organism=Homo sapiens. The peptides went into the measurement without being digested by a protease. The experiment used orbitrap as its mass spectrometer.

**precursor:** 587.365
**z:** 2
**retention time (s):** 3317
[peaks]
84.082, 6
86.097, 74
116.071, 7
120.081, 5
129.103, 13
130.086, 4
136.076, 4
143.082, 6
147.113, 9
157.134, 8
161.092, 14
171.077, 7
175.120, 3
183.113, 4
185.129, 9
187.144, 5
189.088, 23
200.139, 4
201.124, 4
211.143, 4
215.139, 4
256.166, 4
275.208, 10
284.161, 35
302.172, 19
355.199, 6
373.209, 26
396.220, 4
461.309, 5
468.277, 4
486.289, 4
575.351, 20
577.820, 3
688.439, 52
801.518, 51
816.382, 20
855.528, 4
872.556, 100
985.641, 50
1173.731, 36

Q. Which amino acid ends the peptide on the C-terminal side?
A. Lysine (K).

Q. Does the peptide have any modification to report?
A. None.

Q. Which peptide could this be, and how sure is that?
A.
  STIAILNSVKK, almost certain

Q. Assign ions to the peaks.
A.
- 84.082: imm K-NH3
- 86.097: imm L/I
- 129.103: y1-H2O
- 130.086: y1-NH3
- 147.113: y1
- 157.134: internal IA-CO
- 161.092: a2
- 171.077: b2-H2O
- 185.129: internal IA
- 187.144: internal TI-CO
- 189.088: b2
- 215.139: internal TI
- 275.208: y2
- 284.161: b3-H2O
- 302.172: b3
- 355.199: b4-H2O
- 373.209: b4
- 461.309: y4
- 486.289: b5
- 575.351: y5
- 688.439: y6
- 801.518: y7
- 855.528: y8-NH3
- 872.556: y8
- 985.641: y9

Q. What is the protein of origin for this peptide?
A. Condensin-2 complex subunit D3 (NCAPD3, P42695), residues 1350 to 1360.

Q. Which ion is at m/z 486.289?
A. m/z 486.289 is labelled b5, which refers to the first 5 residues (STIAI), charge 1+.